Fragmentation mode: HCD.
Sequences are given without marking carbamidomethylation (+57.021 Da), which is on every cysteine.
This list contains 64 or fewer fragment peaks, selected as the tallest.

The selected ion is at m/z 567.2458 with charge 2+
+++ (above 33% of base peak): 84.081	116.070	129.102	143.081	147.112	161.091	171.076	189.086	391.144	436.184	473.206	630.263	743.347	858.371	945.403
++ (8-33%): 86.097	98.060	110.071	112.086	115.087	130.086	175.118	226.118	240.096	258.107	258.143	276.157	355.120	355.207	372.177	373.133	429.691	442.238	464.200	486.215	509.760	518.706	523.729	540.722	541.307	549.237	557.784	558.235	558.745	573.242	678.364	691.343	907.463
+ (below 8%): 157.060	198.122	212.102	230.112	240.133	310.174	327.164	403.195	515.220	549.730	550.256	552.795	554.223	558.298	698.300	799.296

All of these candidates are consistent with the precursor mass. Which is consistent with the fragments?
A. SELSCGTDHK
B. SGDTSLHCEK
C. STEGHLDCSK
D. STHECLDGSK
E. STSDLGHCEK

E, peptide STSDLGHCEK. Compare the matched b and y ions: 2 for A, 6 for B, 5 for C, 5 for D and 15 for E.

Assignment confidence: 99%
Identified fragments:
| m/z | ion |
|---|---|
| 84.081 | K-NH3 immonium |
| 86.097 | L/I immonium |
| 110.071 | H immonium |
| 129.102 | y1-H2O+ |
| 130.086 | y1-NH3+ |
| 147.112 | y1+ |
| 161.091 | a2+ |
| 171.076 | b2-H2O+ |
| 189.086 | b2+ |
| 258.107 | b3-H2O+ |
| 258.143 | y2-H2O+ |
| 276.157 | y2+ |
| 372.177 | y6++ |
| 373.133 | b4-H2O+ |
| 391.144 | b4+ |
| 429.691 | y7++ |
| 436.184 | y3+ |
| 464.200 | y8-H2O++ |
| 473.206 | y8++ |
| 486.215 | b5-H2O+ |
| 515.220 | y9-NH3++ |
| 523.729 | y9++ |
| 558.235 | prec-H2O++ |
| 573.242 | y4+ |
| 630.263 | y5+ |
| 698.300 | b7+ |
| 743.347 | y6+ |
| 858.371 | y7+ |
| 945.403 | y8+ |